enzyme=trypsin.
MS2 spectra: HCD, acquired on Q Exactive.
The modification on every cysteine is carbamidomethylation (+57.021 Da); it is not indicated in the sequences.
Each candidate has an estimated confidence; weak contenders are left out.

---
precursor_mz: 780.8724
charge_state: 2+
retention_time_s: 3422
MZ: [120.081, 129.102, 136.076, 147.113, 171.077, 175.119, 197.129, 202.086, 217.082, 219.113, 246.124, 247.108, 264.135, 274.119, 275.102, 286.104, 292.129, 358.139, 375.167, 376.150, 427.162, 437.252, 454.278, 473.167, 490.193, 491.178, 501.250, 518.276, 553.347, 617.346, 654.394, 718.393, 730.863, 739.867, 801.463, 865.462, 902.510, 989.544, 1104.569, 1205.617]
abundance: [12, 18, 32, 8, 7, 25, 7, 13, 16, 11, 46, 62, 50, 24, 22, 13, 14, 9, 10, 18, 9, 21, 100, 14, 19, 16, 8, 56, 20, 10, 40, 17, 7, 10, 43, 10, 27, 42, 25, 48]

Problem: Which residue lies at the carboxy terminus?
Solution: Arginine (R)

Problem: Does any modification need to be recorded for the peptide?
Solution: Yes, the peptide bears oxidation on M12.

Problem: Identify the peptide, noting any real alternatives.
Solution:
  QYTDSTFTVPVM(+15.99)R (high)

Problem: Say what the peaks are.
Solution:
y(1) 175.12
y(4) 518.28
y(5) 617.35
y(6) 718.39
y(7) 865.46
b(2) 292.13
y(4)-CH4SO 454.28
y(4)-NH3 501.25
y(5)-CH4SO 553.35
y(6)-CH4SO 654.39
y(7)-CH4SO 801.46
y(8)-CH4SO 902.51
y(9)-CH4SO 989.54
y(10)-CH4SO 1104.57
y(11)-CH4SO 1205.62
b(2)-H2O 274.12
b(2)-NH3 275.10
b(3)-H2O 375.17
b(3)-NH3 376.15
b(4)-H2O 490.19
b(4)-NH3 491.18
a(2) 264.14
Imm-F 120.08
Imm-Y 136.08

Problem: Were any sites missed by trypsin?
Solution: No.

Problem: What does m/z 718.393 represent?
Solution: m/z 718.393 is labelled y(6), which refers to the last 6 residues (TVPVMR), charge 1+.

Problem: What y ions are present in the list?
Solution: y1, y4, y5, y6 and y7.

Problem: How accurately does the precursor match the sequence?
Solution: The error is +0.8 ppm, given a calculated m/z of 780.8718.